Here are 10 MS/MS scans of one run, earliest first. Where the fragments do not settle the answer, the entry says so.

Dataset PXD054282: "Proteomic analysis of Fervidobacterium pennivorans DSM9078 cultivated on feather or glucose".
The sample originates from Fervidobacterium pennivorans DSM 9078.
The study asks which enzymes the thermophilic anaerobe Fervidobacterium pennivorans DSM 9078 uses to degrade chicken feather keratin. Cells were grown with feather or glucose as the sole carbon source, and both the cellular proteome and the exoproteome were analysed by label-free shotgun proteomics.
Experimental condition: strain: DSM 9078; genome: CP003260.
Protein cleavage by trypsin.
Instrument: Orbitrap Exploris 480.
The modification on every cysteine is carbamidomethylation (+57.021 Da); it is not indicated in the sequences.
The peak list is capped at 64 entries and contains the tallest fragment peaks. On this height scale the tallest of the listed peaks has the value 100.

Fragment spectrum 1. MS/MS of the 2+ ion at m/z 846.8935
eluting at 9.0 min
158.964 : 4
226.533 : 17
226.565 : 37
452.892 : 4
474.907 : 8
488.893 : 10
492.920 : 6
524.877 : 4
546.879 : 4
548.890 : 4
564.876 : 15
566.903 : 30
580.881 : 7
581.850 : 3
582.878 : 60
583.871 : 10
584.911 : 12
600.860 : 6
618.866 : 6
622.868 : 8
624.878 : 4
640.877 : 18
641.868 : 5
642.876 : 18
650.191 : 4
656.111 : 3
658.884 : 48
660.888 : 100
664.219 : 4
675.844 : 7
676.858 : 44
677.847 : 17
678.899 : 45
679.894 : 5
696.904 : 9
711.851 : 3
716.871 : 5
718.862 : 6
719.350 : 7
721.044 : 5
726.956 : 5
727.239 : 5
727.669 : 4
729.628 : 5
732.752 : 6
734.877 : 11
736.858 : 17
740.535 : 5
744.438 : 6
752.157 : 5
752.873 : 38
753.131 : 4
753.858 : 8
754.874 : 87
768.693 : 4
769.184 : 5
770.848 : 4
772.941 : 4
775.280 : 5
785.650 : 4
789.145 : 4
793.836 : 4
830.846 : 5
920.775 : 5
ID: unassigned
Observed mass: 1691.772 Da

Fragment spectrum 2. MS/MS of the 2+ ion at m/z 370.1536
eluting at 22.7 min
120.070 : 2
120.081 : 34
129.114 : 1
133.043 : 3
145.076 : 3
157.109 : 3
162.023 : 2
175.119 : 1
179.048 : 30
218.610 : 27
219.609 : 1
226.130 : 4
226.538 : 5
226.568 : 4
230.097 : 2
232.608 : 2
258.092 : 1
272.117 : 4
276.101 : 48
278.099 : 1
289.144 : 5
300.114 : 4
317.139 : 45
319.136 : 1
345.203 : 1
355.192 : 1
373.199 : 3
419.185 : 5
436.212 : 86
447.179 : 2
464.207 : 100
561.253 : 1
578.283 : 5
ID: not identified
Observed mass: 738.293 Da

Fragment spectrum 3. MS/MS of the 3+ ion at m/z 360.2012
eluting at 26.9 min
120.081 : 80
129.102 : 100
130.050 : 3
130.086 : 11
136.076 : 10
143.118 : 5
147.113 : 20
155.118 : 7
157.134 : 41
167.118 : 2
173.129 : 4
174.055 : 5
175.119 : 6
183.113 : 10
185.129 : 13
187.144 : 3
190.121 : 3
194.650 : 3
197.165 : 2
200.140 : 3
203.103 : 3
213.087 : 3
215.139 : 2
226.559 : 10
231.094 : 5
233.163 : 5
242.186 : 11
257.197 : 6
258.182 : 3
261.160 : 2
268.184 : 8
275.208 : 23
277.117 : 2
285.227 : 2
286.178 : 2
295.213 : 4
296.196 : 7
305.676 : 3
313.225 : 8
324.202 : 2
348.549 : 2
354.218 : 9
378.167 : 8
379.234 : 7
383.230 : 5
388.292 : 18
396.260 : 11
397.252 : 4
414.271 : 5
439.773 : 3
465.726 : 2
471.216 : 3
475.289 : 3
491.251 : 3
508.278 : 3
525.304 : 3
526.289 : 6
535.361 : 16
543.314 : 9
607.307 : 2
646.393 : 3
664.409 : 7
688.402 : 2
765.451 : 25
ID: EREELFKK
Confidence: possible
Could also be: EREEFLKK - unlikely
Two adjacent residues could be the other way round.
Observed mass: 1077.582 Da
Matched peaks, assuming the first:
mz,ion
147.113,y1
275.208,y2
535.361,y4
268.184,y4^2
664.409,y5
129.102,y1-H2O
130.086,y1-NH3
257.197,y2-H2O
258.182,y2-NH3
646.393,y5-H2O
120.081,imm(F)

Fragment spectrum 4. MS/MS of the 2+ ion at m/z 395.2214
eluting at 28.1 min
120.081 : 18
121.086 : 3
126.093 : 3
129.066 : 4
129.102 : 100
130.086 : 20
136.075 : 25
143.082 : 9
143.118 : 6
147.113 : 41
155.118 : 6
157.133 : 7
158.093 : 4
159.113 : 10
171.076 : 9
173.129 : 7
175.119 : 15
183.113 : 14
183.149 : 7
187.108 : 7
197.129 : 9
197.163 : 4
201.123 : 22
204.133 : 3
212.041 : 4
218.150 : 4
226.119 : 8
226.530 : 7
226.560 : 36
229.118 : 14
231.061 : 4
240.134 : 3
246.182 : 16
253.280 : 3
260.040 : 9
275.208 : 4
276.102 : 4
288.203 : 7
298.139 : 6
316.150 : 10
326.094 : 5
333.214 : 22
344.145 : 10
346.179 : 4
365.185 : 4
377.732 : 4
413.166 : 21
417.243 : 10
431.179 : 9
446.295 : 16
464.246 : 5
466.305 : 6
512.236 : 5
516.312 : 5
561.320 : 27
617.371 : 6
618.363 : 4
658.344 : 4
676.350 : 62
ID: IDDISVK
Confidence: probable
Elemental formula: C34H60N8O13 | Share of listed intensity explained: 52% | Cleavages seen: 6 of 6 | Source protein: ABC-type multidrug transport system, ATPase and permease component (Ferpe_1356, H9UD40) | Observed mass: 788.428 Da
Matched peaks:
mz,ion
147.113,y1
246.182,y2
333.214,y3
446.295,y4
561.320,y5
676.350,y6
229.118,b2
344.145,b3
129.102,y1-H2O
130.086,y1-NH3
658.344,y6-H2O
201.123,a2
316.150,a3
431.179,internal-DDIS

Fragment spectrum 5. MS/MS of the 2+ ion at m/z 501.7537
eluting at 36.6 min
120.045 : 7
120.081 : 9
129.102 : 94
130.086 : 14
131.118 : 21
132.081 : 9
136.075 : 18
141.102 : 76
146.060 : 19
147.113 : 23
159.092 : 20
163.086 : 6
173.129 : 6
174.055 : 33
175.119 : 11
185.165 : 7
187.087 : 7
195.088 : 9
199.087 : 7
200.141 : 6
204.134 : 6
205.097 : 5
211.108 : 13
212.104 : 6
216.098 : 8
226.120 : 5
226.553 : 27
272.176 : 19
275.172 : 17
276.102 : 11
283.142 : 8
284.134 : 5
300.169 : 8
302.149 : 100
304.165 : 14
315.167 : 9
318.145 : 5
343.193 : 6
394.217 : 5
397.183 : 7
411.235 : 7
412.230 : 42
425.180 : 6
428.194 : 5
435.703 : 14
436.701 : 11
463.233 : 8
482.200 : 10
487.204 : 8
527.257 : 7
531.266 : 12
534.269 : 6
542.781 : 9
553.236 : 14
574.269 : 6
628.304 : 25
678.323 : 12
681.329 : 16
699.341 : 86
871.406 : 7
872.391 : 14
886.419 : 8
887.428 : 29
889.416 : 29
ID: unknown
Observed mass: 1001.493 Da

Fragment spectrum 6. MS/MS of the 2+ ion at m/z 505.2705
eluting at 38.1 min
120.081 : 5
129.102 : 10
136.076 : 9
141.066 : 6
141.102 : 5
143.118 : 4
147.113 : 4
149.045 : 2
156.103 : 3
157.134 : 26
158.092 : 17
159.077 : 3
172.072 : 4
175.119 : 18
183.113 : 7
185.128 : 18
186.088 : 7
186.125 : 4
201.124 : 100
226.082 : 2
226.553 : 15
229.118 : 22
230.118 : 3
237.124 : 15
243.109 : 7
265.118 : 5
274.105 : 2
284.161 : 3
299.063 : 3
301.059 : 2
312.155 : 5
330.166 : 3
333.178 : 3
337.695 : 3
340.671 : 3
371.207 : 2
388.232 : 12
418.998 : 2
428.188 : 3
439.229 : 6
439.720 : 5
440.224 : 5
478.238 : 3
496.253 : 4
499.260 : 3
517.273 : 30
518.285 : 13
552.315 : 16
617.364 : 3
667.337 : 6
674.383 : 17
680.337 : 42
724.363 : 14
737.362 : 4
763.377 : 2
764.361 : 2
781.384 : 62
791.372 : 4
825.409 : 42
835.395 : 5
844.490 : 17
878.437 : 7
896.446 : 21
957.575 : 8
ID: IATGDLTYR
Confidence: confident
Elemental formula: C44H72N12O15 | Share of listed intensity explained: 31% | Cleavages seen: 7 of 8 | Source protein: Methyl-accepting chemotaxis protein (Ferpe_1352, H9UD36) | Observed mass: 1008.526 Da
Matched peaks:
mz,ion
175.119,y1
439.229,y3
552.315,y4
667.337,y5
724.363,y6
825.409,y7
896.446,y8
185.128,b2
158.092,y1-NH3
878.437,y8-H2O
439.720,y8-H2O^2
157.134,a2
274.105,internal-TGD
312.155,internal-DLT-H2O
330.166,internal-DLT
136.076,imm(Y)
440.224,y8-H2O^2 iso1
Further peaks fit a co-eluting peptide: NAGNAMLGIGVGKGEK (3+, m/z 505.94): y1 147.113, b2 186.088, b3 243.109, y3 333.178, b5 428.188, y6 617.364, y7 674.383, y9 844.490, y10 957.575

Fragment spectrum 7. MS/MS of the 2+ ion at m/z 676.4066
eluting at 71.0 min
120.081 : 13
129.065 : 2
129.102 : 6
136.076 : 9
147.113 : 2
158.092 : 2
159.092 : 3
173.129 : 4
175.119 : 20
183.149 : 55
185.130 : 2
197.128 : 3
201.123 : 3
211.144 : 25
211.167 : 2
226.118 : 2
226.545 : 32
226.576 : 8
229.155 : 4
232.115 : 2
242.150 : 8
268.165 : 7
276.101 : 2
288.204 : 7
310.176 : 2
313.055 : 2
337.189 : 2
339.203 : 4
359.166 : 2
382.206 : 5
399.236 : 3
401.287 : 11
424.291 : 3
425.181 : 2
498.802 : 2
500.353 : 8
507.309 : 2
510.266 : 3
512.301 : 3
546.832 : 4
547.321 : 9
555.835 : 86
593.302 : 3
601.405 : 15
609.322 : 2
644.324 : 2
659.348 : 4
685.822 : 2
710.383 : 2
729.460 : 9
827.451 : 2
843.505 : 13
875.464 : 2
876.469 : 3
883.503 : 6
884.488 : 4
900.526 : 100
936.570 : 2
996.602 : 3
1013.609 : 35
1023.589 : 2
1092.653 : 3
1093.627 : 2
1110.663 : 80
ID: no reliable match
Observed mass: 1350.799 Da

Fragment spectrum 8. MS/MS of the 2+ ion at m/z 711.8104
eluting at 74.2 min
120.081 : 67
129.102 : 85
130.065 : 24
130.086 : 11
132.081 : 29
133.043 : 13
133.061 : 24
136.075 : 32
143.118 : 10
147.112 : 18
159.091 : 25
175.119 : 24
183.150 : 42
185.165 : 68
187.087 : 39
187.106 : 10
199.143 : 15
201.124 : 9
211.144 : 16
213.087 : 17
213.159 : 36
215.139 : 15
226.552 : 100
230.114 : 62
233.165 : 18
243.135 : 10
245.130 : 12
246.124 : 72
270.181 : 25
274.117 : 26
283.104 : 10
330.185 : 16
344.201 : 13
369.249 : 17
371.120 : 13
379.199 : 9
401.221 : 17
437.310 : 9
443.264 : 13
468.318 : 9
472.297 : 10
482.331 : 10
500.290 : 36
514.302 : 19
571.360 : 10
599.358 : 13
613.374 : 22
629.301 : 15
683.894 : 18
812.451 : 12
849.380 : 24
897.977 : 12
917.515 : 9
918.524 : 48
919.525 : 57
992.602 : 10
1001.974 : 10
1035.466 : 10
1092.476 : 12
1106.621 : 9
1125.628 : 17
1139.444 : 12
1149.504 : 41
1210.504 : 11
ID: unidentified
Observed mass: 1421.606 Da

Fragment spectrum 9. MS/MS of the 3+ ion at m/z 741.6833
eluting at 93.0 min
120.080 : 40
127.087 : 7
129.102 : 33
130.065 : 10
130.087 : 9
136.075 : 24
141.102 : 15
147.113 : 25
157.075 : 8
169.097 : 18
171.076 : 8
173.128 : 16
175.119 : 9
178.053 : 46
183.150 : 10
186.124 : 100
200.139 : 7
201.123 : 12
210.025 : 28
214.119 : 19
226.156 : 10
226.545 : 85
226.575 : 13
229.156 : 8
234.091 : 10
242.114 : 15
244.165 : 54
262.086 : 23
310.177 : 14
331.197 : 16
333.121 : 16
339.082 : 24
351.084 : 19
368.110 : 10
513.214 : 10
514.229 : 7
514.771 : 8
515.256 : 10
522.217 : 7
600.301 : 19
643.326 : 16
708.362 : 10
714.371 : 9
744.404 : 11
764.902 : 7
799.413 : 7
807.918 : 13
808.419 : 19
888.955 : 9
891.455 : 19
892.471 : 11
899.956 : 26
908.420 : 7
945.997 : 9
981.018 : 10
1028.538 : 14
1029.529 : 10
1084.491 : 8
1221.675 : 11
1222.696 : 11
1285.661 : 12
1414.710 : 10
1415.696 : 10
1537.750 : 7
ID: no reliable match
Observed mass: 2222.028 Da

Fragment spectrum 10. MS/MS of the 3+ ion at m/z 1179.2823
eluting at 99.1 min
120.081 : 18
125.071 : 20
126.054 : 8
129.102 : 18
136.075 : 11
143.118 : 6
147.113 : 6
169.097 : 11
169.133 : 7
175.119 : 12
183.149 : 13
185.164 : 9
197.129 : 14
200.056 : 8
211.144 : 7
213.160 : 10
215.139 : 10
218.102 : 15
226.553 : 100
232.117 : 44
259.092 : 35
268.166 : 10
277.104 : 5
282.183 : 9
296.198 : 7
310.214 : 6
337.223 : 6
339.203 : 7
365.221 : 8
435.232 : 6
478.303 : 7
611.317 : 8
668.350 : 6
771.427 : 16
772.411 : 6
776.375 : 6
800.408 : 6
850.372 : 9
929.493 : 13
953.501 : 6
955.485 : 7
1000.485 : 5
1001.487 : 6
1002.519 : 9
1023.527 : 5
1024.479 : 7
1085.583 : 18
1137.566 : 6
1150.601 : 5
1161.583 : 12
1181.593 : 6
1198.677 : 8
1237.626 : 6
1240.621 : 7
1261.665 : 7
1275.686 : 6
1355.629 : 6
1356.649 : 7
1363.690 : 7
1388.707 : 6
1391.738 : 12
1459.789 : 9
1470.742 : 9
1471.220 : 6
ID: VISFDEAVEFVKPGNTVMIGGFLGVGTPEGIIDK
Confidence: probable
Elemental formula: C162H255N37O49S | Share of listed intensity explained: 20% | Cleavages seen: 9 of 33 | Source protein: 3-oxoacid CoA-transferase, A subunit (Ferpe_0536, H9UAY1) | Observed mass: 3534.825 Da
Matched peaks:
mz,ion
147.113,y1
771.427,y7
929.493,y9
1085.583,y11
1198.677,y12
1459.789,y15
1150.601,y23^2
213.160,b2
1137.566,b10
129.102,y1-H2O
282.183,b3-H2O
185.164,a2
120.081,imm(F)